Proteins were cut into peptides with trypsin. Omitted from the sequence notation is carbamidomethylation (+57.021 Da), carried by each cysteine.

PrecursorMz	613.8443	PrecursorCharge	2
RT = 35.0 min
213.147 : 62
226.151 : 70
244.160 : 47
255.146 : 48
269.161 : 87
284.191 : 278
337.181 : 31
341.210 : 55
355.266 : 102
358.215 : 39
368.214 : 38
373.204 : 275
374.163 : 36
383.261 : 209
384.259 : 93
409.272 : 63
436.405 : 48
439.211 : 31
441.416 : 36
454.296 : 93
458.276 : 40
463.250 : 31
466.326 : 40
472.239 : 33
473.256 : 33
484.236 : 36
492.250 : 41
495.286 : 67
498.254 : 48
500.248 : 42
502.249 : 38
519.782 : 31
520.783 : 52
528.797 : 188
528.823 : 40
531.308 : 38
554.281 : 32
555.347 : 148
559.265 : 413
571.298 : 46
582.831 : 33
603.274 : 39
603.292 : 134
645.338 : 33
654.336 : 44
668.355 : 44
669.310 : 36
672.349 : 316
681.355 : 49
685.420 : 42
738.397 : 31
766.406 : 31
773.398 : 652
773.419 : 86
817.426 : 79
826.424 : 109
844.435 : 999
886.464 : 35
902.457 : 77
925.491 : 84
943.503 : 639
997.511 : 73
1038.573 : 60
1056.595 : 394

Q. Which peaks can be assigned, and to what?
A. 373.204 = y3, 502.249 = y4, 559.265 = y5, 672.349 = y6, 773.398 = y7, 844.435 = y8, 943.503 = y9, 1056.595 = y10, 528.797 = y10(2+), 284.191 = b3, 383.261 = b4, 454.296 = b5, 555.347 = b6, 484.236 = y4-H2O, 654.336 = y6-H2O, 826.424 = y8-H2O, 925.491 = y9-H2O, 463.250 = y9-H2O(2+), 1038.573 = y10-H2O, 519.782 = y10-H2O(2+), 355.266 = a4

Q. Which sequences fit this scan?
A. AVIVATLGEPEK (high)

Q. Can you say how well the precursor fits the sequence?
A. Compared with the calculated m/z (613.8532), the error amounts to -14.5 ppm.

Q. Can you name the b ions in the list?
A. b3, b4, b5 and b6.

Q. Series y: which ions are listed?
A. y3, y4, y5, y6, y7, y8, y9 and y10.

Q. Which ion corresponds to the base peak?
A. Assignment for m/z 844.435: y8, i.e. the last 8 residues (ATLGEPEK), charge 1+.